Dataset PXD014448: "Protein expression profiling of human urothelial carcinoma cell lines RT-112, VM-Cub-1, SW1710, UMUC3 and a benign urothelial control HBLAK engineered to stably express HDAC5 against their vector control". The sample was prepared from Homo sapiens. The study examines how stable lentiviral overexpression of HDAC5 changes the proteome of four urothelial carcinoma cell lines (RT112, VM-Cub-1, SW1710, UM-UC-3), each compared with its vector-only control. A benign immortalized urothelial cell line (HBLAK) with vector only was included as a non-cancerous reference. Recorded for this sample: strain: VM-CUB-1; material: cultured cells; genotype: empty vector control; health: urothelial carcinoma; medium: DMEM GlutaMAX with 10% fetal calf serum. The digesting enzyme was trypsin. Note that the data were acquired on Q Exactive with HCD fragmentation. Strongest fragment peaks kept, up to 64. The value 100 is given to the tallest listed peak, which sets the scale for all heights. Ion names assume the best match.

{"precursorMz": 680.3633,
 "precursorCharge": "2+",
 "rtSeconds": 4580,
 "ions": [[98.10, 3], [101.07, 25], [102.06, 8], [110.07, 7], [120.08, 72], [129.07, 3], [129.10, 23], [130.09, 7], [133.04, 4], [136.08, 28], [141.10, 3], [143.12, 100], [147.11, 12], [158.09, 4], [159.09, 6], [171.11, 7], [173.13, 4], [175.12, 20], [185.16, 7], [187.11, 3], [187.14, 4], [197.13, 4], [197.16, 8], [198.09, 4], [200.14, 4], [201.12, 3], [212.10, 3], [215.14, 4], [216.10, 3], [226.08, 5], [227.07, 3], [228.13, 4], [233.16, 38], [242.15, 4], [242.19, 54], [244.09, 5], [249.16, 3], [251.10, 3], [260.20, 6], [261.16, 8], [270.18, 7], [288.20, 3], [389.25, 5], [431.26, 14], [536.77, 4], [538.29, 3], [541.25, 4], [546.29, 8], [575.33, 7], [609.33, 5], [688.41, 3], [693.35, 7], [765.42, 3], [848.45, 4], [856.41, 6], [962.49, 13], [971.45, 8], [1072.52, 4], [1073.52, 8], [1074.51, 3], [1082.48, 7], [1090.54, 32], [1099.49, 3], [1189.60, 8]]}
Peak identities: 175.12 (y1 +R), 288.20 (y2 +L), 389.25 (y3 +T), 575.33 (y4 +W), 688.41 (y5 +L), 848.45 (y6 +C[Carbamidomethyl]), 962.49 (y7 +N), 1090.54 (y8 +Q), 1189.60 (y9 +V), 171.11 (b1 +[Carbamidomethyl]-L), 270.18 (b2 +V), 1072.52 (b8), 158.09 (y1-NH3), 1073.52 (y8-NH3), 536.77 (y8-H2O++), 143.12 (a1), 242.19 (a2), 187.14 (int TL-CO), 197.13 (int TL-H2O), 200.14 (int VQ-CO), 215.14 (int TL), 228.13 (int VQ), 101.07 (Q immonium), 133.04 (C(cam) immonium), 159.09 (W immonium)
Candidates: {"[Carbamidomethyl]-LVQNC[Carbamidomethyl]LWTLR": "high"}
Modifications: carbamidomethylation on the N-terminus and carbamidomethylation on C5; Chemical formula: C60H98N18O16S; Error: -0.6 ppm; Measured neutral mass: 1358.712 Da